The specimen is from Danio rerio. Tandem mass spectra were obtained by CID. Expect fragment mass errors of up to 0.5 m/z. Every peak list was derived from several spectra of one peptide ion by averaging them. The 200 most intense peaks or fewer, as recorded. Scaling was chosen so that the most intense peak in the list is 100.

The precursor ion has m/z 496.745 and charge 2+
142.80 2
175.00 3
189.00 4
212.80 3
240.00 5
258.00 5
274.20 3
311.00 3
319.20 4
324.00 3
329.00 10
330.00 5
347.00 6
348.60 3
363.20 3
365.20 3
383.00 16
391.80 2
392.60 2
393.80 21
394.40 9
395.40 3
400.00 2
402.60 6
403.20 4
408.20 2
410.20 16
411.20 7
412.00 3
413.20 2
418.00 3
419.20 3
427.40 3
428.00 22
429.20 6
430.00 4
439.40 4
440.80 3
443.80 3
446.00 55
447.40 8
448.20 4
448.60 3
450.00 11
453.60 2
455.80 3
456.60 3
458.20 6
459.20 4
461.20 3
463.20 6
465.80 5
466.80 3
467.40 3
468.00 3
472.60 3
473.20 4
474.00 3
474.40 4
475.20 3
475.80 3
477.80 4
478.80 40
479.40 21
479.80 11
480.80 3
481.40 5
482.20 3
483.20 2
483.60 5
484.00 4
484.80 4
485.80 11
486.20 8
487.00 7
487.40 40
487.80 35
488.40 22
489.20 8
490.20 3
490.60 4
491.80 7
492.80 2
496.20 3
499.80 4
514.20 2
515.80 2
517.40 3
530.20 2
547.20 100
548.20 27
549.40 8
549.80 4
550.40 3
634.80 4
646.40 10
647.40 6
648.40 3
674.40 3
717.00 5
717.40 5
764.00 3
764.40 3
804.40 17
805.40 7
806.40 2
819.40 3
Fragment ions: y1 (175.00), y4 (450.00), y5 (547.20), y6 (646.40), y7 (717.40), y8 (804.40), b2 (189.00), b5 (446.00), b7 (674.40), y8-H2O^2+ (393.80), b4-H2O (329.00), b5-H2O (428.00), precursor-H2O^2+ (487.40), y5 13C (548.20), y8 13C (805.40)
Potential peptides: {"STSAVPMGSR": 0.99}
Calculated mass: 991.4757 Da; Share of listed intensity explained: 41%; Bonds covered: 7 of 9; Order not shown by the fragments: S1-T2, G8-S9